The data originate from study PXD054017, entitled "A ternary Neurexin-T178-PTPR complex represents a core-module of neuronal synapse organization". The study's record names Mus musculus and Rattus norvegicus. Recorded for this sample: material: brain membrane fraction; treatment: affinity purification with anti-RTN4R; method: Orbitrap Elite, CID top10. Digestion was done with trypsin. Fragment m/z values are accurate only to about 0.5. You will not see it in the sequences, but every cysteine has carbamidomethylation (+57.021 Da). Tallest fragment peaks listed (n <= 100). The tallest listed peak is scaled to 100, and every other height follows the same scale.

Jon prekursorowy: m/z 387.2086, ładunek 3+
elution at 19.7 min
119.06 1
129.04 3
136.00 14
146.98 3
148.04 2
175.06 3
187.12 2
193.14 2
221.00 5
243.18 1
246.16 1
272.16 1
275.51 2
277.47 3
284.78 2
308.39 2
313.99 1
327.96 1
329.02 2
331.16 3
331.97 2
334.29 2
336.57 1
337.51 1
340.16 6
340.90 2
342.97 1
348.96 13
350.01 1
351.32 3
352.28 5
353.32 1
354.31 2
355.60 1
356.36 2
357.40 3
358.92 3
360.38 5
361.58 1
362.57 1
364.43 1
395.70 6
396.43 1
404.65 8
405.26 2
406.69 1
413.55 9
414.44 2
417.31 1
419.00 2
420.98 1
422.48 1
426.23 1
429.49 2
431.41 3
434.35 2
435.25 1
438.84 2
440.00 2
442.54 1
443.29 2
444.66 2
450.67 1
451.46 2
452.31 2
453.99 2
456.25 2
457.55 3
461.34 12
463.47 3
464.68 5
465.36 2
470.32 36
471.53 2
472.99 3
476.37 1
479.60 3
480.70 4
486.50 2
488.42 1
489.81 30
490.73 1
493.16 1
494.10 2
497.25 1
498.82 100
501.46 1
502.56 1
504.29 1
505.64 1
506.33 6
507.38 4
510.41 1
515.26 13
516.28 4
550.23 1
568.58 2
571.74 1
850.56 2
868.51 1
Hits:
1. YGIEEHGKVK - 0.99
Mods: none; Chemical formula: C52H82N14O16; Error: +0.6 ppm; Measured neutral mass: 1158.604 Da
Explained peaks: y1 = 146.98, y4 = 431.41, y5++ = 284.78, y6++ = 348.96, y7++ = 413.55, y8++ = 470.32, y9++ = 498.82, b2 = 221.00, b3 = 334.29, y7-H2O++ = 404.65, y8-H2O++ = 461.34, y9-H2O++ = 489.81, imm. Y = 136.00